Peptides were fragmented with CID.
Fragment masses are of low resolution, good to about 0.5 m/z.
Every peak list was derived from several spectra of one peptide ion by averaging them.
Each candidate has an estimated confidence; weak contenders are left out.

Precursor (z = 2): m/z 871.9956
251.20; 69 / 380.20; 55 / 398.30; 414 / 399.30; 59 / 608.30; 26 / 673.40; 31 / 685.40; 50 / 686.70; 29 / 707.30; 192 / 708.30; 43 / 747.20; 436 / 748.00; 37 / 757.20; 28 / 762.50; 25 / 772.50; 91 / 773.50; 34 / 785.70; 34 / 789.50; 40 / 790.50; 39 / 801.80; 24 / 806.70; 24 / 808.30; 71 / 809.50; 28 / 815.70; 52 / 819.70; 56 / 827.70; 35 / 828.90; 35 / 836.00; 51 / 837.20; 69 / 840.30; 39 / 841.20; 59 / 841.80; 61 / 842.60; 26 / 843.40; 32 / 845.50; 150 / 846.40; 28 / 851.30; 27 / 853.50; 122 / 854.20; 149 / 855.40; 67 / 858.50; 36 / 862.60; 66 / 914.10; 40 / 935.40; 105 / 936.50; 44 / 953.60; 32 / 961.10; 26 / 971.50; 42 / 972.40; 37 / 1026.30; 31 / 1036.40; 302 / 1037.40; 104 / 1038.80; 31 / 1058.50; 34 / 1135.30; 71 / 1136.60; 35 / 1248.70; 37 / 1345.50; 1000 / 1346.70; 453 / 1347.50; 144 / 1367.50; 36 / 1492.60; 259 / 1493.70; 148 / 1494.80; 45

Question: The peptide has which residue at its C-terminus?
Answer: Lysine (K).

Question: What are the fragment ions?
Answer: 251.20 = b2; 380.20 = b3-H2O; 398.30 = b3; 399.30 = b3 isotope; 608.30 = b5; 673.40 = y13²⁺; 685.40 = y7; 707.30 = b6; 708.30 = b6 isotope; 747.20 = y14²⁺; 772.50 = y8; 773.50 = y8 isotope; 808.30 = b7; 935.40 = y9; 936.50 = y9 isotope; 971.50 = b8; 1036.40 = y10; 1037.40 = y10 isotope; 1058.50 = b9; 1248.70 = y12; 1345.50 = y13; 1346.70 = y13 isotope; 1367.50 = b12; 1492.60 = y14; 1493.70 = y14 isotope

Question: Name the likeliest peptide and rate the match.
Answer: IHFPLVTYSPIVSAAK (secure, 99%)

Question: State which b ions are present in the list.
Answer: b2, b3, b5, b6, b7, b8, b9 and b12.